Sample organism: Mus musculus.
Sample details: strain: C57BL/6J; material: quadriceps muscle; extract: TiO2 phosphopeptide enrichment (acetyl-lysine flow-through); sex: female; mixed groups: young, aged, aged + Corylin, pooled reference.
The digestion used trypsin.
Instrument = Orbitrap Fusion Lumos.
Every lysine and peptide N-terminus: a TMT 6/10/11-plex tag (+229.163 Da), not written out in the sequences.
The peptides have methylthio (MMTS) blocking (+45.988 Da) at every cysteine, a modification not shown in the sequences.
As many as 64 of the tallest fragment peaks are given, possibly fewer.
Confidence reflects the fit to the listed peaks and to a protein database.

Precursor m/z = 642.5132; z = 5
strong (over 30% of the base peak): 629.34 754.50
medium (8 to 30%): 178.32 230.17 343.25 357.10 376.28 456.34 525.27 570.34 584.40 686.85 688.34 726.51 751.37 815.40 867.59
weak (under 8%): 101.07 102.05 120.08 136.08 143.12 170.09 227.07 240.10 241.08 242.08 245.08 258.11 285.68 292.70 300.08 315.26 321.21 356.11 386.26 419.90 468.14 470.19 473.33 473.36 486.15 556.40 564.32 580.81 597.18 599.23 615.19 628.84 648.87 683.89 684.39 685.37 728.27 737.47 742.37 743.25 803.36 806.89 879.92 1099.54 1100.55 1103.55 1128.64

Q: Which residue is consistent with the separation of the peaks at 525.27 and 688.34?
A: The interval measures 163.07 and matches tyrosine (Y), residue mass 163.06.

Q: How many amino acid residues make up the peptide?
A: The peptide is 21 residues long.

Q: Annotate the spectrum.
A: 629.34 [y6^2]; 754.50 [b5]; 230.17 [cleaved tag]; 686.85 [y7^2]; 456.34 [b2]; 751.37 [y8^2]; 525.27 [y2]; 584.40 [b3]; 867.59 [b6]; 688.34 [y3]; 343.25 [b1]; 570.34 [internal DPK]; 376.28 [y1]; 726.51 [a5]; 815.40 [y9^2]; 102.05 [imm(E)]; 806.89 [y9-NH3^2]; 803.36 [y4]; 879.92 [y10^2]; 580.81 [y5^2]; 315.26 [a1]; 419.90 [y6^3]; 470.19 [internal QEDP]; 136.08 [imm(Y)]; 101.07 [imm(Q)]; 742.37 [y8-H2O^2]; 258.11 [internal EQ]; 240.10 [internal EQ-H2O]; 685.37 [internal DPKD]; 245.08 [internal DE]; 737.47 [b5-NH3]; 556.40 [a3]; 227.07 [internal DE-H2O]

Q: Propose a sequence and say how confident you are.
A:
#1 LLQGLLGS(ph)DDEEQEDPKDYCK 0.99

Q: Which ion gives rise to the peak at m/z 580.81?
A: The peak at m/z 580.81 comes from y5^2, that is, the last 5 residues (KDYCK), charge 2+.

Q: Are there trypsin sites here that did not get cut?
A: 1 missed, following K17.

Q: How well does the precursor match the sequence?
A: Referenced to the computed m/z of 642.5138, the error is -0.9 ppm.

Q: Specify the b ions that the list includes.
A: b1, b2, b3, b5 and b6.